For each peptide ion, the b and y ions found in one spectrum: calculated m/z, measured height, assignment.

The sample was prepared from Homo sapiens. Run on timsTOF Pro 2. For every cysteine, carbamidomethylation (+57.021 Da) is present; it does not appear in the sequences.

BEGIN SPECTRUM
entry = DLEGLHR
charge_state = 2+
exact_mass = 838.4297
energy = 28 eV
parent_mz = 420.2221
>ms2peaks
229.12: 33 <b2>
415.18: 37 <b4>
425.26: 20 <y3>
482.28: 100 <y4>
528.27: 19 <b5>
611.33: 43 <y5>
724.41: 36 <y6>
END SPECTRUM

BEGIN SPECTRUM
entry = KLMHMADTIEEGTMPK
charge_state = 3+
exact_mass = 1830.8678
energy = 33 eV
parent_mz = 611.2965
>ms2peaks
244.17: 50 <y2>
414.20: 68 <b7^2+>
464.72: 74 <b8^2+>
476.25: 67 <y4>
510.29: 37 <b4>
521.26: 16 <b9^2+>
533.28: 85 <y5>
585.79: 74 <b10^2+>
641.33: 26 <b5>
650.31: 44 <b11^2+>
662.32: 42 <y6>
730.33: 100 <y13^2+>
791.36: 97 <y7>
795.85: 96 <y14^2+>
827.39: 59 <b7>
852.39: 57 <y15^2+>
904.44: 70 <y8>
928.44: 51 <b8>
1005.49: 41 <y9>
1041.52: 30 <b9>
1120.52: 11 <y10>
1191.56: 21 <y11>
1356.63: 39 <b12>
END SPECTRUM

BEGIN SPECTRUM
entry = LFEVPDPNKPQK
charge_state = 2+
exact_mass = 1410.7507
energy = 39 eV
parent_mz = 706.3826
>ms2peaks
275.17: 50 <y2>
372.22: 66 <y3>
390.20: 88 <b3>
489.27: 24 <b4>
614.36: 62 <y5>
711.41: 69 <y6>
798.40: 48 <b7>
912.45: 98 <b8>
923.49: 27 <y8>
1040.54: 28 <b9>
1151.61: 100 <y10>
END SPECTRUM

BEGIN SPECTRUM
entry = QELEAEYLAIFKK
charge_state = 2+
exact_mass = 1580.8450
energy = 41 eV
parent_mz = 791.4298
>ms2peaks
258.11: 72 <b2>
275.21: 28 <y2>
371.19: 69 <b3>
422.28: 48 <y3>
500.24: 53 <b4>
535.36: 42 <y4>
571.27: 15 <b5>
606.40: 100 <y5>
700.31: 38 <b6>
719.48: 70 <y6>
863.38: 52 <b7>
882.54: 58 <y7>
976.46: 39 <b8>
1011.59: 99 <y8>
1047.50: 48 <b9>
1082.62: 82 <y9>
1211.67: 41 <y10>
1307.65: 56 <b11>
1324.75: 29 <y11>
1453.79: 85 <y12>
END SPECTRUM

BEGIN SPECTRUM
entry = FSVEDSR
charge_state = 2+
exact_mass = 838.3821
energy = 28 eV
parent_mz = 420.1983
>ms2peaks
262.15: 34 <y2>
377.18: 51 <y3>
506.22: 60 <y4>
605.29: 100 <y5>
692.32: 97 <y6>
END SPECTRUM

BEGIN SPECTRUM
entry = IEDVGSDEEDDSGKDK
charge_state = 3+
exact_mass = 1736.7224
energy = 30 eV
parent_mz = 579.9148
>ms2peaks
612.75: 75 <y11^2+>
641.26: 92 <y12^2+>
649.32: 80 <y6>
748.31: 100 <y14^2+>
812.83: 95 <y15^2+>
893.38: 72 <y8>
1022.43: 36 <y9>
1089.42: 12 <b10>
1137.45: 49 <y10>
1281.51: 65 <y12>
END SPECTRUM

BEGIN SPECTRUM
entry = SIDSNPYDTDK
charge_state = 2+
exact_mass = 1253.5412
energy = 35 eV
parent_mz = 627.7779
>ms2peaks
316.15: 35 <b3>
363.19: 31 <y3>
403.18: 24 <b4>
478.21: 53 <y4>
517.23: 23 <b5>
614.28: 18 <b6>
641.28: 23 <y5>
738.33: 100 <y6>
777.34: 14 <b7>
852.37: 36 <y7>
892.37: 20 <b8>
939.41: 61 <y8>
1054.43: 92 <y9>
1108.44: 12 <b10>
END SPECTRUM

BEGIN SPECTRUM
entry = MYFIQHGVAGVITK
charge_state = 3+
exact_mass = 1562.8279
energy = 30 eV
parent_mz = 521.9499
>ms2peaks
361.24: 42 <y3>
441.26: 40 <y9^2+>
442.18: 29 <b3>
488.74: 6 <b8^2+>
505.29: 100 <y10^2+>
517.33: 55 <y5>
561.84: 71 <y11^2+>
588.37: 49 <y6>
635.37: 62 <y12^2+>
687.44: 35 <y7>
716.90: 63 <y13^2+>
744.46: 81 <y8>
881.52: 66 <y9>
1009.58: 41 <y10>
1047.51: 31 <b9>
END SPECTRUM

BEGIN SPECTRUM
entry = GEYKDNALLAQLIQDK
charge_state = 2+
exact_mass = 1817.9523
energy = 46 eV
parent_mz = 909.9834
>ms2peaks
390.20: 81 <y3>
593.26: 94 <b5>
616.37: 100 <y5>
744.43: 28 <y6>
778.34: 59 <b7>
815.46: 93 <y7>
891.42: 58 <b8>
928.55: 13 <y8>
1004.50: 37 <b9>
1041.63: 57 <y9>
1203.60: 78 <b11>
1226.71: 71 <y11>
1316.68: 10 <b12>
1341.74: 93 <y12>
1429.77: 53 <b13>
END SPECTRUM

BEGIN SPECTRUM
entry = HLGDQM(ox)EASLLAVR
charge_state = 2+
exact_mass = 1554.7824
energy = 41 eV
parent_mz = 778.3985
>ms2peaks
251.15: 58 <b2>
308.17: 76 <b3>
345.22: 61 <y3>
423.20: 75 <b4>
458.31: 55 <y4>
551.26: 81 <b5>
571.39: 50 <y5>
658.42: 41 <y6>
698.29: 24 <b6>
827.34: 100 <b7>
898.37: 64 <b8>
985.40: 31 <b9>
1005.54: 56 <y9>
1133.60: 51 <y10>
1211.57: 45 <b11>
1305.65: 85 <y12>
1418.73: 32 <y13>
END SPECTRUM

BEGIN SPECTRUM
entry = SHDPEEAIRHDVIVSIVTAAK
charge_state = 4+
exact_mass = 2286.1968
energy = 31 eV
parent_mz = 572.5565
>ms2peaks
340.13: 38 <b3>
390.23: 22 <y4>
437.18: 35 <b4>
489.30: 56 <y5>
566.22: 21 <b5>
602.39: 41 <y6>
644.29: 100 <b11^2+>
689.42: 28 <y7>
693.82: 65 <b12^2+>
750.37: 26 <b13^2+>
766.30: 24 <b7>
788.49: 12 <y8>
843.42: 24 <b15^2+>
901.57: 33 <y9>
1386.64: 46 <b12>
END SPECTRUM

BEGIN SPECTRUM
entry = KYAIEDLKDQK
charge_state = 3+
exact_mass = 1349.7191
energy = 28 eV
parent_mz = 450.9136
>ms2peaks
316.19: 59 <y5^2+>
363.20: 30 <b3>
390.20: 54 <y3>
518.29: 100 <y4>
530.29: 60 <y9^2+>
538.78: 63 <b9^2+>
605.33: 6 <b5>
631.38: 17 <y5>
746.40: 21 <y6>
875.45: 27 <y7>
END SPECTRUM

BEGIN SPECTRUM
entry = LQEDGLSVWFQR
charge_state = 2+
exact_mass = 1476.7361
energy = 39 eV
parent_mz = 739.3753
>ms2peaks
242.15: 36 <b2>
303.18: 100 <y2>
450.25: 23 <y3>
486.22: 23 <b4>
543.24: 29 <b5>
636.33: 27 <y4>
656.33: 30 <b6>
735.39: 17 <y5>
743.36: 15 <b7>
822.43: 26 <y6>
842.43: 44 <b8>
935.51: 17 <y7>
992.53: 41 <y8>
1107.56: 28 <y9>
1236.60: 25 <y10>
END SPECTRUM